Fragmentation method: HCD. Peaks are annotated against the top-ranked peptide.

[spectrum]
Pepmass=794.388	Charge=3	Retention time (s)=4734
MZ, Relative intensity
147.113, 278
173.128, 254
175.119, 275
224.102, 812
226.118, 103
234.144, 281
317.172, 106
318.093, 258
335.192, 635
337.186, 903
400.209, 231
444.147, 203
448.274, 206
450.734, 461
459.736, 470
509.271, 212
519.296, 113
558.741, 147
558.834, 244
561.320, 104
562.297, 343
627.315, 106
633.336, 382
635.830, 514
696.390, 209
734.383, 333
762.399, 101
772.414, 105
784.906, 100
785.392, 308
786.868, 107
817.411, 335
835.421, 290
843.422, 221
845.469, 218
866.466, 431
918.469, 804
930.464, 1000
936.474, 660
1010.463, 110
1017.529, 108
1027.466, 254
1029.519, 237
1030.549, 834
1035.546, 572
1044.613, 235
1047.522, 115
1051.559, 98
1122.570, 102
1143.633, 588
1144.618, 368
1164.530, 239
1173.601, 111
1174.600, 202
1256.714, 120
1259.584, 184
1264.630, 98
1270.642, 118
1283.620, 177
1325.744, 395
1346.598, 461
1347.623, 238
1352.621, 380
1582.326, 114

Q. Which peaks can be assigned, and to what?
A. y1 (147.113); y2 (234.144); y3 (335.192); y4 (448.274); y6 (696.390); y7 (843.422); y8 (930.464); y9 (1029.519); y11 (1259.584); y12 (1346.598); b6 (562.297); b7 (633.336); b8 (734.383); b9 (835.421); b10 (936.474); b11 (1035.546); b12 (1122.570); b14 (1352.621); b9-H2O (817.411); b10-H2O (918.469); b11-H2O (1017.529); internal SDD (318.093)

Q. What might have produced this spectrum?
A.
1. PPGPNVATTTVSDDVSM[+15.9949]TFITSK	confident

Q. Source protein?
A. Eukaryotic translation initiation factor 3 subunit G (EIF3G, O75821), residues 112 to 134.

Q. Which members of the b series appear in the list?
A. b6, b7, b8, b9, b10, b11, b12 and b14.

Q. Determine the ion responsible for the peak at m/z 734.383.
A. You are looking at b8 at m/z 734.383, which corresponds to the first 8 residues (PPGPNVAT), charge 1+.